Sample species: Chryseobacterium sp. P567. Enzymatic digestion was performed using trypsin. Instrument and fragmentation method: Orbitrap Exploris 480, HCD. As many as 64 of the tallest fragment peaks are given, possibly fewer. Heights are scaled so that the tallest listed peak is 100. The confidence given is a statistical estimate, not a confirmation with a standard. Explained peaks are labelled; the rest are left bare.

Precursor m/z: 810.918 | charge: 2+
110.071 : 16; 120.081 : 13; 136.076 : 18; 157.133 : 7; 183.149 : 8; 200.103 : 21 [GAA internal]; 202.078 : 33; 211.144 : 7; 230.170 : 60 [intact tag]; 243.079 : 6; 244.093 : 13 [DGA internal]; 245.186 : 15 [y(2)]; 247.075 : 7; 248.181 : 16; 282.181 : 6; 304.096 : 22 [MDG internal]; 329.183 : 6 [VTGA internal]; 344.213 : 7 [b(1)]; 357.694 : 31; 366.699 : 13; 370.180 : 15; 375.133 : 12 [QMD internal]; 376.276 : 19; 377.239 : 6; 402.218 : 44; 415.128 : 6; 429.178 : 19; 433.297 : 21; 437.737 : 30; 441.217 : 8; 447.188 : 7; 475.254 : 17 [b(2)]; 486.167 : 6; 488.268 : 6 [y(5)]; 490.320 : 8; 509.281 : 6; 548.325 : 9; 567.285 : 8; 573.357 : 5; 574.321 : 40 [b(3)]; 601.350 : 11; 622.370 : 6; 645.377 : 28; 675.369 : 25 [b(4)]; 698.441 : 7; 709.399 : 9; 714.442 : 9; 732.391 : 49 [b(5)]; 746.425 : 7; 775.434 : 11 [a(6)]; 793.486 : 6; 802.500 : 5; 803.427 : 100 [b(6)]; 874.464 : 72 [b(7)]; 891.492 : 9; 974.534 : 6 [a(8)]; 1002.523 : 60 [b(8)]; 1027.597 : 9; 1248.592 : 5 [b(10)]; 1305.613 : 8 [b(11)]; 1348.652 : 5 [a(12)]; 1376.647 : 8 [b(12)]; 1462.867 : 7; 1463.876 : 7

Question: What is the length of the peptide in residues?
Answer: It has 14 residues.

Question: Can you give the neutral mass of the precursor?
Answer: 1619.821 Da, which is the difference m/z − 1.00728 multiplied by 2.

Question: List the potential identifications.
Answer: (+229.16)-NMVTGAAQMDGAIL [99%]

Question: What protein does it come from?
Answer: Elongation factor Tu (tuf, A0A0N0ZV85, Chryseobacterium indologenes), residues 91 to 104.

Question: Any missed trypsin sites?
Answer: The peptide contains none.

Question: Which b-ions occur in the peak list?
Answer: b1, b2, b3, b4, b5, b6, b7, b8, b10, b11 and b12.

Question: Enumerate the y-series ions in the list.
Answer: y2 and y5.